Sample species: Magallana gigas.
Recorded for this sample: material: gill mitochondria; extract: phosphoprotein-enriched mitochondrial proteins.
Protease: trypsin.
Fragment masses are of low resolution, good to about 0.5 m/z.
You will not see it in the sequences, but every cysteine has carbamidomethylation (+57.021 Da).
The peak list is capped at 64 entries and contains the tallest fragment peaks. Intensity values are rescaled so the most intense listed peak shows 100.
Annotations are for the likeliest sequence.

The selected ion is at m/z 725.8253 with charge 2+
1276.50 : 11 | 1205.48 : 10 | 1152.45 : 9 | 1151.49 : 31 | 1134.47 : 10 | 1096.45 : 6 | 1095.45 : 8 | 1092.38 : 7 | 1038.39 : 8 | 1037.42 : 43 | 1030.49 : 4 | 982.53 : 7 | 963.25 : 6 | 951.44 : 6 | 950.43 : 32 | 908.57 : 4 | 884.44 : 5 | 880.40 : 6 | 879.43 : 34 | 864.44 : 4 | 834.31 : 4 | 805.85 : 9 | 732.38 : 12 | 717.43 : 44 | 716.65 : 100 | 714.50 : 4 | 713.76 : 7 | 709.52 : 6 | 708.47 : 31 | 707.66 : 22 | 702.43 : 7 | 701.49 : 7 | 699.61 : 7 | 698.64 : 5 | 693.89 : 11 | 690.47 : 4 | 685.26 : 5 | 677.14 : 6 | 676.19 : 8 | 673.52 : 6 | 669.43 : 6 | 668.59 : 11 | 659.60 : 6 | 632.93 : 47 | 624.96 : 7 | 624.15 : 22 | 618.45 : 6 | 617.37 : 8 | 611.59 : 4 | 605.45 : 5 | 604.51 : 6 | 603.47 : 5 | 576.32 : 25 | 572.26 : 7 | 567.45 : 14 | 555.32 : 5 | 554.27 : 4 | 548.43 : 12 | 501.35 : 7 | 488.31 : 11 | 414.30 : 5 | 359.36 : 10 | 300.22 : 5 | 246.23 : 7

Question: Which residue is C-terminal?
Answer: It is arginine (R).

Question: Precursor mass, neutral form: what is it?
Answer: 1449.636 Da [(m/z − 1.00728) × 2].

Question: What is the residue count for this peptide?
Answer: A total of 13 residues.

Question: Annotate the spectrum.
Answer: parent-H2O++ at 716.65; y(11)++ at 632.93; y(9) at 1037.42; y(7) at 879.43; y(8) at 950.43; y(10) at 1151.49; y(10)++ at 576.32; y(10)-H2O++ at 567.45; y(6) at 732.38; b(12) at 1276.50; y(4) at 488.31; y(12)++ at 668.59; b(11) at 1205.48; y(3) at 359.36; y(10)-NH3 at 1134.47; y(10) isotope at 1152.45; y(5) at 617.37; y(9) isotope at 1038.39; b(7)-NH3 at 702.43; b(10) at 1092.38; b(6) at 572.26; y(2) at 246.23; b(5) at 501.35; y(7) isotope at 880.40; y(8) isotope at 951.44; b(9) at 963.25; b(3) at 300.22; b(4) at 414.30; b(6)-NH3 at 555.32; b(8) at 834.31; y(6)-H2O at 714.50; b(6)-H2O at 554.27

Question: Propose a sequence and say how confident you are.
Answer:
  DALNSAM[Oxidation]DEELAR (very strong, 99%)

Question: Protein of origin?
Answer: Pyruvate dehydrogenase E1 component subunit beta (A0A8W8LUK7), residues 44 to 56; number of other genes with the same peptide: 2.

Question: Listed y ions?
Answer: y2, y3, y4, y5, y6, y7, y8, y9, y10, y11 and y12.

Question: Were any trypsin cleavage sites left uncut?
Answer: None.

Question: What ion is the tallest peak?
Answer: Assignment for m/z 716.65: parent-H2O++, i.e. the whole peptide after loss of water.